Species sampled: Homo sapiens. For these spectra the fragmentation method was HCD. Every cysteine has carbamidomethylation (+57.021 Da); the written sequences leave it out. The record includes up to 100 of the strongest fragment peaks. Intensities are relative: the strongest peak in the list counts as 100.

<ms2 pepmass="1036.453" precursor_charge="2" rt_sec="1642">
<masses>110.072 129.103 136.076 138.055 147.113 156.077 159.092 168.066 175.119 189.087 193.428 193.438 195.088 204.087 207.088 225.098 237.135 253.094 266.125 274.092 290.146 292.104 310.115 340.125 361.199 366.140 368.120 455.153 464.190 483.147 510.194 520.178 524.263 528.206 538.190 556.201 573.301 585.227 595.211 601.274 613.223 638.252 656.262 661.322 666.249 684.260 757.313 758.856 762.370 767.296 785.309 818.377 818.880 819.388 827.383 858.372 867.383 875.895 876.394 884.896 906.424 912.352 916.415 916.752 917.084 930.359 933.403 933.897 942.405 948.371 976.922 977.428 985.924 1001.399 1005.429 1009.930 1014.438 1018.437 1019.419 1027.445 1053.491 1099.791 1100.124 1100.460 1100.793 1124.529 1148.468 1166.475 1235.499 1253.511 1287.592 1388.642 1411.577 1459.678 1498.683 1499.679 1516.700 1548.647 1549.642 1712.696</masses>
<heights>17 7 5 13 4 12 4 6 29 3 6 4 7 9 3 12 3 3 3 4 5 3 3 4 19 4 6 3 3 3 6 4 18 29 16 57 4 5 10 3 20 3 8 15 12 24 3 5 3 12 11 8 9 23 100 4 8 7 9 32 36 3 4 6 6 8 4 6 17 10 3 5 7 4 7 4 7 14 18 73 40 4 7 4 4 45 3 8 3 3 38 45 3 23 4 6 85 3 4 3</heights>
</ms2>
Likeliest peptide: TSDN(deam)HGATYAFSGTHYWR - 99%
Modifications: deamidation on N4; Calculated monoisotopic mass: 2070.8820 Da; Bonds covered: 17 of 17; From protein: Hemopexin (HPX, P02790); Residues: 267-284; Neutral mass: 2070.891 Da; Residues the ladder does not order: none
Labelled peaks: imm. H at 110.072 | imm. Y at 136.076 | imm. W at 159.092 | y1 at 175.119 | b2 at 189.087 | int(HG) at 195.088 | int(N(deam)H-CO) at 225.098 | int(N(deam)H) at 253.094 | int(HGA) at 266.125 | int(N(deam)HG) at 310.115 | y2 at 361.199 | int(DN(deam)H) at 368.120 | int(SDN(deam)H) at 455.153 | y3 at 524.263 | a5 at 528.206 | b5-H2O at 538.190 | b5 at 556.201 | a6 at 585.227 | b6-H2O at 595.211 | b6 at 613.223 | a7 at 656.262 | y4 at 661.322 | b7-H2O at 666.249 | b7 at 684.260 | a8 at 757.313 | y13++ at 758.856 | y5 at 762.370 | b8-H2O at 767.296 | b8 at 785.309 | y14-H2O++ at 818.377 | y14-H2O++ isotope at 818.880 | y6 at 819.388 | y14++ at 827.383 | y15-H2O++ at 875.895 | y15-H2O++ isotope at 876.394 | y15++ at 884.896 | y7 at 906.424 | b9-H2O at 930.359 | y16-H2O++ at 933.403 | y16-NH3++ at 933.897 | y16++ at 942.405 | b9 at 948.371 | y17-H2O++ at 976.922 | y17-H2O++ isotope at 977.428 | y17++ at 985.924 | b10-H2O at 1001.399 | precursor-H2O++ at 1027.445 | y8 at 1053.491 | y9 at 1124.529 | b11-H2O at 1148.468 | b11 at 1166.475 | b12-H2O at 1235.499 | b12 at 1253.511 | y10 at 1287.592 | y11 at 1388.642 | b14 at 1411.577 | y12 at 1459.678 | y13-H2O at 1498.683 | y13-NH3 at 1499.679 | y13 at 1516.700 | b15 at 1548.647 | b15 isotope at 1549.642